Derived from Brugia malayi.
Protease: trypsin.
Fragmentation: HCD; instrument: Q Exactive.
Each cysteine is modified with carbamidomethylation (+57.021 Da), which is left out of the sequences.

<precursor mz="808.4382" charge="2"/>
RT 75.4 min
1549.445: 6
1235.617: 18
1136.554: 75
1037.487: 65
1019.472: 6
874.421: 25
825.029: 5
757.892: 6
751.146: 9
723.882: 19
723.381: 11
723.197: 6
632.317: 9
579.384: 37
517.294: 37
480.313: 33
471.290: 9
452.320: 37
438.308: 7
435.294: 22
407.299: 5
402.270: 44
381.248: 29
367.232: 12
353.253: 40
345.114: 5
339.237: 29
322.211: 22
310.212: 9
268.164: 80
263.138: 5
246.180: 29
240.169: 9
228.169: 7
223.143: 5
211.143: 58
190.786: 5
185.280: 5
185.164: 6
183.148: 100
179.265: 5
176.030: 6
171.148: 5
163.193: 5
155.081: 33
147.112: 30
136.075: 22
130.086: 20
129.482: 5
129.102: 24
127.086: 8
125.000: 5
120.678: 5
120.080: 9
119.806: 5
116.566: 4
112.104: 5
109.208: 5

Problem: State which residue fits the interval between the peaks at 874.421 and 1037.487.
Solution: That is a gap of 163.066, so it matches tyrosine (Y) (residue mass 163.063).

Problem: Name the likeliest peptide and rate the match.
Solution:
#1 LGPLVVYNQDN[Deamidated]GVVK | firm

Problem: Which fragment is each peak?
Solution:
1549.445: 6 [unknown]
1235.617: 18 [y11]
1136.554: 75 [y10]
1037.487: 65 [y9]
1019.472: 6 [y9-H2O]
874.421: 25 [y8]
825.029: 5 [unknown]
757.892: 6 [unknown]
751.146: 9 [unknown]
723.882: 19 [y13^2 13C]
723.381: 11 [y13^2]
723.197: 6 [unknown]
632.317: 9 [y6]
579.384: 37 [b6]
517.294: 37 [y5]
480.313: 33 [b5]
471.290: 9 [unknown]
452.320: 37 [a5]
438.308: 7 [unknown]
435.294: 22 [unknown]
407.299: 5 [unknown]
402.270: 44 [y4]
381.248: 29 [b4]
367.232: 12 [int GPLV]
353.253: 40 [a4]
345.114: 5 [unknown]
339.237: 29 [unknown]
322.211: 22 [unknown]
310.212: 9 [int PLV]
268.164: 80 [b3]
263.138: 5 [int VY]
246.180: 29 [y2]
240.169: 9 [a3]
228.169: 7 [y2-H2O]
223.143: 5 [unknown]
211.143: 58 [int PL]
190.786: 5 [unknown]
185.280: 5 [unknown]
185.164: 6 [unknown]
183.148: 100 [int PL-CO]
179.265: 5 [unknown]
176.030: 6 [unknown]
171.148: 5 [unknown]
163.193: 5 [unknown]
155.081: 33 [int GP]
147.112: 30 [y1]
136.075: 22 [immonium Y]
130.086: 20 [y1-NH3]
129.482: 5 [unknown]
129.102: 24 [y1-H2O]
127.086: 8 [int GP-CO]
125.000: 5 [unknown]
120.678: 5 [unknown]
120.080: 9 [unknown]
119.806: 5 [unknown]
116.566: 4 [unknown]
112.104: 5 [unknown]
109.208: 5 [unknown]

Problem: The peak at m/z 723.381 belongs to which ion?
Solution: m/z 723.381 is assigned as y13^2, that is, the last 13 residues (PLVVYNQDNGVVK), charge 2+.

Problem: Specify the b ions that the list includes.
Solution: b3, b4, b5 and b6.